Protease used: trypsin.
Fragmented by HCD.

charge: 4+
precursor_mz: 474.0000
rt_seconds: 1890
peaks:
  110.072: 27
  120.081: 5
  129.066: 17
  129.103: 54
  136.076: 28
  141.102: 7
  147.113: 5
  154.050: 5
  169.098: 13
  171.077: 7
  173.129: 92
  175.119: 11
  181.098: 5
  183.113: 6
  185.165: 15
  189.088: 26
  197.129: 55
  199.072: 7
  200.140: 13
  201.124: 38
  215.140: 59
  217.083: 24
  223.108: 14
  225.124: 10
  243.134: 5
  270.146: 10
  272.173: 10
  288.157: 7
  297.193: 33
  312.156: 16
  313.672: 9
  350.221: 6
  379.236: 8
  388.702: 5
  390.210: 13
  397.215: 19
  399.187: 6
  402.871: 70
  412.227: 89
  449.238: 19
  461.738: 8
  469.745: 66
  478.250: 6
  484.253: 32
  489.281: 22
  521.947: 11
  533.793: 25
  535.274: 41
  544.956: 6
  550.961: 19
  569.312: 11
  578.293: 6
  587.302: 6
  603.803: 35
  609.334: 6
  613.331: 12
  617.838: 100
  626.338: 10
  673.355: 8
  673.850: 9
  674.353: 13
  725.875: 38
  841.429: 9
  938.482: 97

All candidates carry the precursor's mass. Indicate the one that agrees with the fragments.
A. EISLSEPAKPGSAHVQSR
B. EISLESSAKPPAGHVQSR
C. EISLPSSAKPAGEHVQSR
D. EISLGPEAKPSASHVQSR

Choose A, EISLSEPAKPGSAHVQSR. b and y ions matched to peaks: 17 for A, 12 for B, 10 for C and 10 for D.

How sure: confident
What each peak is: y12 2+ (617.838), y9 (938.482), internal IS-CO (173.129), y12 3+ (412.227), y9 2+ (469.745), a2 (215.140), internal IS (201.124), y14 2+ (725.875), internal PAK (297.193), y14 3+ (484.253), immonium H (110.072), internal SE-CO (189.088), y10 2+ (533.793), internal SE (217.083), y4 (489.281), y16 3+ (550.961), b3-H2O (312.156), y3 (390.210), internal AK (200.140), y13-NH3 2+ isotope (674.353), internal PA (169.098), y11 2+ (569.312), y15 3+ (521.947), y1 (175.119), b2-H2O (225.124), internal SLS-H2O (270.146), y5 (626.338), y13-NH3 2+ (673.850), y5 2+ (313.672), y8 (841.429), y13-H2O 2+ (673.355), internal SLS (288.157), internal PA-CO (141.102), internal SE-H2O (199.072), internal IS-H2O (183.113), b2 (243.134)